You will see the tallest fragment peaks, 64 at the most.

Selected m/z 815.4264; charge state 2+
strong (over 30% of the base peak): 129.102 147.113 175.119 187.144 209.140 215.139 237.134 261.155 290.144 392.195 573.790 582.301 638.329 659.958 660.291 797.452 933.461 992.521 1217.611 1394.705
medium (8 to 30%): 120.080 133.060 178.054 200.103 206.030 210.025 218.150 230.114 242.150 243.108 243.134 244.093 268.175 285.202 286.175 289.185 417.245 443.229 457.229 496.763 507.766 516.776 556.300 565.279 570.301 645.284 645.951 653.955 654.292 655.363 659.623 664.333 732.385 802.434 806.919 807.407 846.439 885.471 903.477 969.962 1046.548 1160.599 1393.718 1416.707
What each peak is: 120.080 [imm(F)], 129.102 [y1-H2O], 147.113 [y1], 209.140 [a2], 237.134 [b2], 261.155 [y2], 392.195 [y3], 496.763 [b10²⁺], 570.301 [b11²⁺], 638.329 [b6], 806.919 [precursor-NH3²⁺], 992.521 [b10], 1393.718 [y13]
Best match: HVGKTDPGTVFVMNK
Reliability: 0.99
Molecular formula: C72H116N20O21S
Precursor error: +2.3 ppm
Share of listed intensity explained: 28%
Bonds covered: 7 of 14
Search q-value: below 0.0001
Precursor neutral mass: 1628.838 Da
Residues the ladder does not order: H1-V2, G3-D6, P7-V10
Likely interfering peptide: TIAQGNLSNTDVQAAK (2+, m/z 815.92): 215.139 [b2], 218.150 [y2], 286.175 [b3], 289.185 [y3], 417.245 [y4], 732.385 [y7], 846.439 [y8], 933.461 [y9], 1046.548 [y10], 1160.599 [y11], 1217.611 [y12], 1416.707 [y14]

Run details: The study covers Homo sapiens and Mus musculus. Proteins were subjected to digestion with trypsin. Spectrometer: Q Exactive.